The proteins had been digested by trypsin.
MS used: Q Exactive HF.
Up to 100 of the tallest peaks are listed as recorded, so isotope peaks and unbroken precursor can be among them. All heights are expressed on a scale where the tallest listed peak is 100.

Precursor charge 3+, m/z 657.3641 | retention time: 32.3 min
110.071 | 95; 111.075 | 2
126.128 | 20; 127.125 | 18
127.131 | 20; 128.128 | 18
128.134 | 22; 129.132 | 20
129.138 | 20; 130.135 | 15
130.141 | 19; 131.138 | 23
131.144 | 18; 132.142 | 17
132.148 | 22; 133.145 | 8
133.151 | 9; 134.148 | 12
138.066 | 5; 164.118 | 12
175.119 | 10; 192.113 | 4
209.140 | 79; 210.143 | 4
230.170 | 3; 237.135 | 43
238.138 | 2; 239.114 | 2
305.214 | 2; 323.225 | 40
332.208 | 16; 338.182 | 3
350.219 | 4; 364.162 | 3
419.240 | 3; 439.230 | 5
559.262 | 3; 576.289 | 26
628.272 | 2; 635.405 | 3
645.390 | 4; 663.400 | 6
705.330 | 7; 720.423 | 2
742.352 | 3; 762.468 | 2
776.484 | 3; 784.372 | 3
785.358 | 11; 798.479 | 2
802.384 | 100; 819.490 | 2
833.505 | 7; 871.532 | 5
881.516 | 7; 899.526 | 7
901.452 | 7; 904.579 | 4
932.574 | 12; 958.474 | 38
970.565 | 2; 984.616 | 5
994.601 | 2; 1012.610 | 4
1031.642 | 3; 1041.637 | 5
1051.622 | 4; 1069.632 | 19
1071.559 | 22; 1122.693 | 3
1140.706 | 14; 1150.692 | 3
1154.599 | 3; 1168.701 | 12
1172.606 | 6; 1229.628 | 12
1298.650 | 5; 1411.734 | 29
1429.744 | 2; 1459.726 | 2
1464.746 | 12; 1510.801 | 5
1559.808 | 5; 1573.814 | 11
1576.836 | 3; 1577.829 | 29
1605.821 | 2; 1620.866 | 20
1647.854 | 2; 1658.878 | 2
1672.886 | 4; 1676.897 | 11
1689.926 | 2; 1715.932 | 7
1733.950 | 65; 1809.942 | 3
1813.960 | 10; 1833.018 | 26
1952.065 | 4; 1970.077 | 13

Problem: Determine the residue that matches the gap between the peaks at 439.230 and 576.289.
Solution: Spacing 137.059 -> histidine (H), residue mass 137.059.

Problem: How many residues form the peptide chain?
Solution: Residue count: 15.

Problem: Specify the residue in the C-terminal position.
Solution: The residue is arginine (R).

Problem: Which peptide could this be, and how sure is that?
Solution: [TMTpro]-HVLSGTLGVPEHTYR
Conf.: firm
Could also be: none close

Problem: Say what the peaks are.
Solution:
y6: 802.384
Imm-H: 110.071
y8: 958.474
y13-H2O: 1411.734
y4: 576.289
reporter ion: 131.138
y9: 1071.559
reporter ion: 132.148
reporter ion: 128.134
reporter ion: 126.128
reporter ion: 129.132
reporter ion: 129.138
reporter ion: 127.131
b8: 1069.632
reporter ion: 130.141
reporter ion: 128.128
reporter ion: 127.125
reporter ion: 131.144
reporter ion: 132.142
reporter ion: 130.135
a9: 1140.706
precursor: 1970.077
reporter ion: 134.148
y11: 1229.628
b9: 1168.701
y6-NH3: 785.358
y1: 175.119
reporter ion: 133.151
reporter ion: 133.145
y7: 901.452
b6-H2O: 881.516
y5: 705.330
b6: 899.526
y10: 1172.606
a7: 984.616
y12-H2O: 1298.650
a6: 871.532
y14-H2O: 1510.801
a8: 1041.637
y3: 439.230
b7: 1012.610
b8-H2O: 1051.622
y2: 338.182
y6-H2O: 784.372
y4-NH3: 559.262
y10-H2O: 1154.599
internal PEH: 364.162
b9-H2O: 1150.692
Imm-H isotope: 111.075
b5: 798.479
b7-H2O: 994.601
cleaved tag: 305.214
internal PEHTY: 628.272
internal HT: 239.114
y13: 1429.744

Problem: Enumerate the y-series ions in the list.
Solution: y1, y2, y3, y4, y5, y6, y7, y8, y9, y10, y11 and y13.

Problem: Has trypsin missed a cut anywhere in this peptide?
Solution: No, none.

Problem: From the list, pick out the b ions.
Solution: b5, b6, b7, b8 and b9.